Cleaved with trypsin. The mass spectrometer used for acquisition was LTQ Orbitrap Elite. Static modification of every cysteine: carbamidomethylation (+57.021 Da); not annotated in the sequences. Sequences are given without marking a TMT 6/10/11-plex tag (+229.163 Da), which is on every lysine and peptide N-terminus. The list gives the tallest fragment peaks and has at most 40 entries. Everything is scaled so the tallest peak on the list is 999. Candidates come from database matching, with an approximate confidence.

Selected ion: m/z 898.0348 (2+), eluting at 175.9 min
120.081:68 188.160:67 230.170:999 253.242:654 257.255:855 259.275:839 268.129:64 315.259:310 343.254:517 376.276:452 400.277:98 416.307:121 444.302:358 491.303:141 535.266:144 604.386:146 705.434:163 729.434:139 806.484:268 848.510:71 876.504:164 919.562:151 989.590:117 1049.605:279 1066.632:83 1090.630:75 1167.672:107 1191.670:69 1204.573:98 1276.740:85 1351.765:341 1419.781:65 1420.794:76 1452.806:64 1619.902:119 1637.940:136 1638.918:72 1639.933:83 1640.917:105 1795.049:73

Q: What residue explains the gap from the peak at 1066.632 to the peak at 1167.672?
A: The gap amounts to 101.040; the matching residue is threonine (T) at residue mass 101.048.

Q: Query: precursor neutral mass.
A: In daltons, 1794.055, from (m/z − 1.00728) × 2.

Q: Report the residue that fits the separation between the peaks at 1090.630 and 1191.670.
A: The peaks are 101.040 apart, matching threonine (T) with residue mass 101.048.

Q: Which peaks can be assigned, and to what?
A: 120.081 immonium F; 230.170 intact tag; 315.259 a1; 343.254 b1; 376.276 y1; 416.307 a2; 444.302 b2; 491.303 y2; 604.386 y3; 705.434 y4; 729.434 b5; 806.484 y5; 848.510 a6; 876.504 b6; 919.562 y6; 989.590 b7; 1049.605 y7-NH3; 1066.632 y7; 1090.630 b8; 1167.672 y8; 1191.670 b9; 1351.765 y10; 1419.781 b11; 1420.794 b11 M+1; 1452.806 y11; 1795.049 precursor

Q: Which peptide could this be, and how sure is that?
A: {"LTPSTFLTTIDK": 0.99}

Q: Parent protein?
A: Dolichyl-diphosphooligosaccharide--protein glycosyltransferase subunit 2 (MGAL_10B046486, A0A8B6DX16), residues 20 to 31.